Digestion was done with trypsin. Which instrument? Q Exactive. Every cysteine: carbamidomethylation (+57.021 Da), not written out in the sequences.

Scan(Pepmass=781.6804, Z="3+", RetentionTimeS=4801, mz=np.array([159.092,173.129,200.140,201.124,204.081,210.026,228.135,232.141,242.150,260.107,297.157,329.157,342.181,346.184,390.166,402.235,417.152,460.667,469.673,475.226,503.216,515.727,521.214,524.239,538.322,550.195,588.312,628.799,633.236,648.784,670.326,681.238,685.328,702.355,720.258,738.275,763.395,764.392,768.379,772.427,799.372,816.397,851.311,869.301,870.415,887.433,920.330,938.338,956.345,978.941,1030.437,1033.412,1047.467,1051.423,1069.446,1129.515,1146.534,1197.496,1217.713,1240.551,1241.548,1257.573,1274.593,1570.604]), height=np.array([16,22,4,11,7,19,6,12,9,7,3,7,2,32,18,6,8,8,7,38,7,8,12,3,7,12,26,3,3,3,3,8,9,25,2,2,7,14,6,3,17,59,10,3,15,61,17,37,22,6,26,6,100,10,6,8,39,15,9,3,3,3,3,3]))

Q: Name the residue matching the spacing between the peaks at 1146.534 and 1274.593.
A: They sit 128.059 apart, and that matches glutamine (Q) (residue mass 128.059).

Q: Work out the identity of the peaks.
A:
232.141 → y2 +GR
346.184 → y3 +N
475.226 → y4 +E
588.312 → y5 +L
702.355 → y6 +N
816.397 → y7 +N
887.433 → y8 +A
1047.467 → y9 +C
524.239 → y9++
1146.534 → y10 +V
1274.593 → y11 +Q
681.238 → b5
956.345 → b8 +TSS
1197.496 → b10 +LQ
329.157 → y3-NH3
685.328 → y6-NH3
799.372 → y7-NH3
870.415 → y8-NH3
1030.437 → y9-NH3
515.727 → y9-NH3++
1129.515 → y10-NH3
1257.573 → y11-NH3
628.799 → y11-H2O++
851.311 → b7-H2O
938.338 → b8-H2O
1051.423 → b9-H2O
173.129 → int SL-CO
200.140 → int QV-CO
201.124 → int SL
228.135 → int QV
242.150 → int LQ
260.107 → int VC
390.166 → int PYE
550.195 → int PYEC
738.275 → int PYECTS

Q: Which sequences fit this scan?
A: MPYECTSSLQVCANNLENGR
Est. probability: 0.99
Close rivals: none in contention

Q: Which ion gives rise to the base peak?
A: m/z 1047.467 is labelled y9, which refers to the last 9 residues (CANNLENGR), charge 1+.

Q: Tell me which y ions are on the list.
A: y2, y3, y4, y5, y6, y7, y8, y9, y10 and y11.